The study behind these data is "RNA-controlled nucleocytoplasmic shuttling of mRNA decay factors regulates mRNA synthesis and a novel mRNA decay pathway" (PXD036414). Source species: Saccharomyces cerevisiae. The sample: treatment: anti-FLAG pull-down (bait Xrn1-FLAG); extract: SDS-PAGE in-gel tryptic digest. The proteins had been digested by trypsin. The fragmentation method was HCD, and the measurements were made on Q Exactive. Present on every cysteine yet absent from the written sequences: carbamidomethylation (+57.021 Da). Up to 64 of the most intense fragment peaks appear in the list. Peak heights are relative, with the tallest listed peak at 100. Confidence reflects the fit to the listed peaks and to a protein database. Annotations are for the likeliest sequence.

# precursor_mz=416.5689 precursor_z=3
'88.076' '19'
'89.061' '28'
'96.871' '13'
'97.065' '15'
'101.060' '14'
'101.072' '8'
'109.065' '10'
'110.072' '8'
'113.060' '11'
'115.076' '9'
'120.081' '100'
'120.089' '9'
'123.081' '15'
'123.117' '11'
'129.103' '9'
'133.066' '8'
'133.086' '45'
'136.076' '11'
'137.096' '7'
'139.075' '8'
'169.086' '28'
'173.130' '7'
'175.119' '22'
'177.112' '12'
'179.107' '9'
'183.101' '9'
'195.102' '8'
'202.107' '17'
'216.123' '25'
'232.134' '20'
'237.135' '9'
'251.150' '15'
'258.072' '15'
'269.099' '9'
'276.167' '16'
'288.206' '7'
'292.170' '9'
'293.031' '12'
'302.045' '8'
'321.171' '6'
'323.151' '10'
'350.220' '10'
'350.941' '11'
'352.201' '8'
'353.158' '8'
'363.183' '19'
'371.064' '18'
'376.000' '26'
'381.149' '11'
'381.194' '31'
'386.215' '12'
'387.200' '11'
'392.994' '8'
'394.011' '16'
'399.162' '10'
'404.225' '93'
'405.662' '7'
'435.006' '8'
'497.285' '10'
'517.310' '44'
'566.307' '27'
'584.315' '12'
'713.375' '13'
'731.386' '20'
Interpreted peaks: {"y1": 175.119, "y2": 276.167, "y3": 404.225, "y4": 517.310, "b2": 251.150, "b3": 350.220, "b4": 497.285, "b5": 584.315, "b6": 731.386, "y3-H2O": 386.215, "y3-NH3": 387.200, "b5-H2O": 566.307, "b6-H2O": 713.375, "Q immonium": 101.072, "H immonium": 110.072, "F immonium": 120.081}
Best hit: IHVFSFLQTR
Confidence: 0.99
Modifications: none; Formula: C59H90N16O14; Monoisotopic mass: 1246.6822 Da; Precursor error: +2.1 ppm; Share of listed intensity explained: 40%; Bond coverage: 8 of 9; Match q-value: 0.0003; Protein match: Phosphatidylinositol-3-phosphatase SAC1 (SAC1, P32368); Position in protein: 247-256; Species: Saccharomyces cerevisiae; Residues whose order the peaks leave open: I1-H2